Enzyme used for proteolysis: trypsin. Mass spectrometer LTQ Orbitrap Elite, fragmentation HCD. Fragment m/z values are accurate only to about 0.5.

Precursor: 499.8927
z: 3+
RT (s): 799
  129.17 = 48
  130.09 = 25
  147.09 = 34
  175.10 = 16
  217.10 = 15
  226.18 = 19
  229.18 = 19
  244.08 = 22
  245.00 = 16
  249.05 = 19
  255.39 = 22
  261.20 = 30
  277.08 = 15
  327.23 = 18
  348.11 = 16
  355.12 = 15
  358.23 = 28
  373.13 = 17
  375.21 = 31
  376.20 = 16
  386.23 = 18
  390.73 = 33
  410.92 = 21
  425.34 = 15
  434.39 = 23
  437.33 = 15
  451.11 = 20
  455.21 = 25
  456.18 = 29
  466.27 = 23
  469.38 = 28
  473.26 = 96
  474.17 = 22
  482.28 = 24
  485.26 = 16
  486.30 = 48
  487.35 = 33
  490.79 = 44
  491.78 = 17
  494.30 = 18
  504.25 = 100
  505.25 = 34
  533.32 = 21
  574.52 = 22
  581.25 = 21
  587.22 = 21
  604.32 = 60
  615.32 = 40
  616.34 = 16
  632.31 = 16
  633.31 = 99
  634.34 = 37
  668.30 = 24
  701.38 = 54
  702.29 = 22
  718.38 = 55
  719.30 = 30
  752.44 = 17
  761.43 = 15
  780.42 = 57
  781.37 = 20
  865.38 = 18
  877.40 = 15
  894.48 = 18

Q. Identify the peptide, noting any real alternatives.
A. KTNEMNFEENNK - 99%

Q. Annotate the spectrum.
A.
129.17: y1-H2O
147.09: y1
261.20: y2
327.23: b3-NH3
358.23: y3-NH3
375.21: y3
390.73: y6++
455.21: b4-H2O
473.26: b4
474.17: b4 isotope
504.25: y4
505.25: y4 isotope
604.32: b5
633.31: y5
634.34: y5 isotope
718.38: b6
719.30: b6 isotope
780.42: y6
781.37: y6 isotope
865.38: b7
877.40: y7-NH3
894.48: y7

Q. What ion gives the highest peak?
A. That peak, m/z 504.25, is y4: the last 4 residues (ENNK), charge 1+.

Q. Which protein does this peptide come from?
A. Protein GrpE (grpE, B8I306, Ruminiclostridium cellulolyticum), residues 13 to 24.